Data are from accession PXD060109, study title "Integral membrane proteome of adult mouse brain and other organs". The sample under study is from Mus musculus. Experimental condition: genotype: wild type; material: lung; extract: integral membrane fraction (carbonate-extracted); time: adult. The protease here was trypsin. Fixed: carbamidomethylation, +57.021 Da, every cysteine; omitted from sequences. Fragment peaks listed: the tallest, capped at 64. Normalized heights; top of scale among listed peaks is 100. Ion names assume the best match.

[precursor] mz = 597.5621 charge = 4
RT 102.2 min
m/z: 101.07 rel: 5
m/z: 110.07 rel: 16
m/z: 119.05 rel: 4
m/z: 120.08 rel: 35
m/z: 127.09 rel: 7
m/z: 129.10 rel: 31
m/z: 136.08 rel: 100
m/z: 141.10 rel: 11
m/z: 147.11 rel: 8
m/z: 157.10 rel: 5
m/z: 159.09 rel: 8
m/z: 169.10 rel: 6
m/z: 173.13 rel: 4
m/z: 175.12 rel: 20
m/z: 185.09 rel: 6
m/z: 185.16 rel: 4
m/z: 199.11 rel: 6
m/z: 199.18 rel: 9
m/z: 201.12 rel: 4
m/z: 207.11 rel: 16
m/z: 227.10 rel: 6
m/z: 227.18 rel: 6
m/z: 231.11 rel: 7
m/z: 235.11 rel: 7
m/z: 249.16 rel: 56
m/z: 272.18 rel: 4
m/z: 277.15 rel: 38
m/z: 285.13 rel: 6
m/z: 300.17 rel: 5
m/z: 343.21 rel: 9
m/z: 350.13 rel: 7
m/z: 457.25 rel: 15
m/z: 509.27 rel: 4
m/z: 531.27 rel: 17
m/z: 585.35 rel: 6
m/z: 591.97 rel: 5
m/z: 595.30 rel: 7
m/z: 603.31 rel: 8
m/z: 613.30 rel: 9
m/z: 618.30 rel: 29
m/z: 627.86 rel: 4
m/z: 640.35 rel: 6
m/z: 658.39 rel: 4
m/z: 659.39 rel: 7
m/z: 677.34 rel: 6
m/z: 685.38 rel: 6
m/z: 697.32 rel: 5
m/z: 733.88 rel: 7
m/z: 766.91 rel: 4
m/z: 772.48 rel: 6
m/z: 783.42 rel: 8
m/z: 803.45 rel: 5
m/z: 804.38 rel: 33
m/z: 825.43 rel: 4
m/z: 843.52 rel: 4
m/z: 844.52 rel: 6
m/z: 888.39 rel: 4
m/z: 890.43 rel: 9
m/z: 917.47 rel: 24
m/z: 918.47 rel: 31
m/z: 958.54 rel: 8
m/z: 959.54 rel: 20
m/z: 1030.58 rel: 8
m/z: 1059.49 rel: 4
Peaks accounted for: 136.08 = immonium Y | 249.16 = a2 | 277.15 = b2 | 129.10 = y1-H2O | 147.11 = y1 | 603.31 = y6
Suggested sequence: YLPSPAKPDPNLYNTLDLNGGK
Match probability: 60%
Precursor neutral mass: 2386.219 Da